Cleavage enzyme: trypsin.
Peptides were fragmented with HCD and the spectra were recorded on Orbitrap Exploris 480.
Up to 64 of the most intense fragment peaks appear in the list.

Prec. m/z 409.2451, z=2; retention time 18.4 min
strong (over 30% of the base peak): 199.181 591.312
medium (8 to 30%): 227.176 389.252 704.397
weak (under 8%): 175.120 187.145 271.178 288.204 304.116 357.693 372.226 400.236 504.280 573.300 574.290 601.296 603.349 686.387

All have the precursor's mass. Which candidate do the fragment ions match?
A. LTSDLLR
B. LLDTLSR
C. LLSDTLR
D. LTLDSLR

Choice C (LLSDTLR). Matched ions (b and y): 4 for A, 4 for B, 7 for C and 4 for D.

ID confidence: 99%
Explained peaks:
591.31,y5
199.18,a2
704.40,y6
389.25,y3
227.18,b2
504.28,y4
175.12,y1
686.39,y6-H2O
573.30,y5-H2O
574.29,y5-NH3
304.12,int. SDT
271.18,y2-NH3
288.20,y2
400.24,p-H2O^2+
372.23,y3-NH3